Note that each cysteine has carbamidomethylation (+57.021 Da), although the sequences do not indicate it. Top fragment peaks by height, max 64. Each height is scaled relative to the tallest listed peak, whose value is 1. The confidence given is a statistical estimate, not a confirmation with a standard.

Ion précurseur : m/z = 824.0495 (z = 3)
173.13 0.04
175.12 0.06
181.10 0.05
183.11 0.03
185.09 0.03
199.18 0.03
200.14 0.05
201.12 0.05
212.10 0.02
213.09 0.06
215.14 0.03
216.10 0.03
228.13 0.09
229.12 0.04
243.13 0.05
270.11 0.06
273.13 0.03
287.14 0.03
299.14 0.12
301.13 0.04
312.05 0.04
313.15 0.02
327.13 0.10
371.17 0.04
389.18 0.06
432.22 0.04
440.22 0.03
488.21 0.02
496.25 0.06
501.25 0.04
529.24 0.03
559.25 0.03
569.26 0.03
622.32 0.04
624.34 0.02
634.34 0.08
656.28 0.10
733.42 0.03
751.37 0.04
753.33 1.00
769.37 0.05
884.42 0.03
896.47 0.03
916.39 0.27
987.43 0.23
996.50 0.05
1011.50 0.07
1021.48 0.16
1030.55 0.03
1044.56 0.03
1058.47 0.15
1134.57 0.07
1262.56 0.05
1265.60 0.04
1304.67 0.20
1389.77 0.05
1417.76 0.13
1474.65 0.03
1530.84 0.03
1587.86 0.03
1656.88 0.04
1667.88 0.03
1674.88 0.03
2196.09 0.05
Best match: YYLESILNPDGFAAYPCASYR (confidence 99%)
Modifications: only the fixed ones
Elemental formula: C114H160N26O34S
Calculated monoisotopic mass: 2469.1311 Da
Mass error: -1.8 ppm
Bond coverage: 13 of 20
Protein: Inactive pancreatic lipase-related protein 1 (Pnliprp1, Q5BKQ4)
Order not shown by the fragments: S5-I6, L7-N8, P9-D10, P16-C17, A18-Y20
Peak annotations:
173.13 0.04 = int. SI-CO
175.12 0.06 = y1+
181.10 0.05 = ?
183.11 0.03 = int. SI-H2O
185.09 0.03 = int. PD-CO
199.18 0.03 = ?
200.14 0.05 = int. LN-CO
201.12 0.05 = int. SI
212.10 0.02 = int. NP
213.09 0.06 = int. PD
215.14 0.03 = int. LE-CO
216.10 0.03 = ?
228.13 0.09 = int. LN
229.12 0.04 = ?
243.13 0.05 = int. LE
270.11 0.06 = int. PDG
273.13 0.03 = ?
287.14 0.03 = ?
299.14 0.12 = a2+
301.13 0.04 = ?
312.05 0.04 = ?
313.15 0.02 = ?
327.13 0.10 = b2+
371.17 0.04 = ?
389.18 0.06 = ?
432.22 0.04 = ?
440.22 0.03 = b3+
488.21 0.02 = int. PDGFA
496.25 0.06 = y4+
501.25 0.04 = ?
529.24 0.03 = ?
559.25 0.03 = int. PDGFAA
569.26 0.03 = b4+
622.32 0.04 = ?
624.34 0.02 = ?
634.34 0.08 = ?
656.28 0.10 = ?
733.42 0.03 = ?
751.37 0.04 = b6-H2O+
753.33 1.00 = y6+
769.37 0.05 = b6+
884.42 0.03 = ?
896.47 0.03 = ?
916.39 0.27 = y7+
987.43 0.23 = y8+
996.50 0.05 = b8+
1011.50 0.07 = ?
1021.48 0.16 = ?
1030.55 0.03 = ?
1044.56 0.03 = ?
1058.47 0.15 = y9+
1134.57 0.07 = ?
1262.56 0.05 = y11+
1265.60 0.04 = b11+
1304.67 0.20 = ?
1389.77 0.05 = ?
1417.76 0.13 = ?
1474.65 0.03 = ?
1530.84 0.03 = ?
1587.86 0.03 = ?
1656.88 0.04 = ?
1667.88 0.03 = ?
1674.88 0.03 = ?
2196.09 0.05 = ?

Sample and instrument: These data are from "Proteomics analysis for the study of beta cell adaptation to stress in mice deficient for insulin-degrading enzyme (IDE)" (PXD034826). The biological source of the sample is Mus musculus. Conditions of this sample: strain: NOD; material: pancreatic islets. The enzyme used for digestion was trypsin. Instrument used: timsTOF. Multiply charged fragments may be listed at their singly charged m/z, since the data were charge-deconvoluted.